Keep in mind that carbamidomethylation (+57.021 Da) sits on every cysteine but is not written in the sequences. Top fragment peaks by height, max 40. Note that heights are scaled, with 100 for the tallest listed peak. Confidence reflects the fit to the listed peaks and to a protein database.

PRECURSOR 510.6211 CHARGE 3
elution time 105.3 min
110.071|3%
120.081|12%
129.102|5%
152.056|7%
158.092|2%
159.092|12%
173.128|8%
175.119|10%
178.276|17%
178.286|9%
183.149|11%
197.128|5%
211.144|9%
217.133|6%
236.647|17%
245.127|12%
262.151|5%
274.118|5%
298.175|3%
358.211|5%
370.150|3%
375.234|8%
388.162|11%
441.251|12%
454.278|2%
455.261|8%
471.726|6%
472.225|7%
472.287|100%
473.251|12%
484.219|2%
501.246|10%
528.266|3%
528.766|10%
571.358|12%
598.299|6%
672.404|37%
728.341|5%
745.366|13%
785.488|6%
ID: WSNIPFITVPLSR
Confidence: 0.99
Calculated mass: 1528.8402 Da | Precursor mass error: +0.8 ppm | Intensity explained: 79% | Bond coverage: 11 of 12 | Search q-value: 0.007 | Termini: one end was not made by the enzyme | Order taken from the database: W1-S2
Peak assignments:
immonium F: 120.08
y1-NH3: 158.09
immonium W: 159.09
y1: 175.12
IP-CO internal: 183.15
VP internal: 197.13
IP internal: 211.14
y4 2+: 236.65
y2-NH3: 245.13
y2: 262.15
b2: 274.12
TVP internal: 298.18
y3-NH3: 358.21
b3-H2O: 370.15
y3: 375.23
b3: 388.16
y4-H2O: 454.28
y4-NH3: 455.26
y4: 472.29
a4: 473.25
b4-NH3: 484.22
b4: 501.25
y5: 571.36
b5: 598.30
y6: 672.40
b6-NH3: 728.34
b6: 745.37
y7: 785.49

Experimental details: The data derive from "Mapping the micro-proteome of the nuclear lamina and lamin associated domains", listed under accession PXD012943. The sample under study is from Mus musculus. Cleavage enzyme: trypsin. Instrument = LTQ Orbitrap; fragmentation = HCD.